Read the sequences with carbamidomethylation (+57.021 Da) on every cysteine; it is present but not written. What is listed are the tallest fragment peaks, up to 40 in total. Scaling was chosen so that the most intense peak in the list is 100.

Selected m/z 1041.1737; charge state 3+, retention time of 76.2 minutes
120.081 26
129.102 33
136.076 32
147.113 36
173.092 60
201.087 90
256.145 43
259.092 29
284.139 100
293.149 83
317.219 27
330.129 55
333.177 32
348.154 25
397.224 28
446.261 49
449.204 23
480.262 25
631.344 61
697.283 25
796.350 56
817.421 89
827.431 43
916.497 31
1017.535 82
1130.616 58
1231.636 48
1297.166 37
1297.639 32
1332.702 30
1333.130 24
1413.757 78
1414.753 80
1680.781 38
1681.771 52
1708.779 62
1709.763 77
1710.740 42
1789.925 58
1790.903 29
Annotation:
147.113  y1 +K
333.177  y3 +AD
446.261  y4 +I
631.344  y6 +GQ
817.421  y7 +W
916.497  y8 +V
1017.535  y9 +T
1130.616  y10 +I
1413.757  y12 +PW
201.087  b2 +AE
330.129  b3 +E
1708.779  b15
129.102  y1-H2O
796.350  b14-H2O++
173.092  a2
1680.781  a15
256.145  internal PW-CO
259.092  internal EE
284.139  internal PW
397.224  internal PWI
480.262  internal PVPW
120.081  imm F
1414.753  y12 iso1
1681.771  a15 iso1
Possible sequences:
- AEEEAMSNAFFREPVPWITVWGQIADK	0.90
Mods: none; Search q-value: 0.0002; Observed mass: 3120.499 Da; Stretches of unproven order: A1-E2, E4-V15, P16-W17, G22-Q23, A25-D26

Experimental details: Sample details: organism: Metallosphaera javensis and Candidatus Micrarchaeota ARM-1; material: whole cells; treatment: co-culture with symbiont ARM-1. Enzyme used for proteolysis: trypsin. The instrument was Orbitrap Exploris 480, and the fragmentation method was HCD.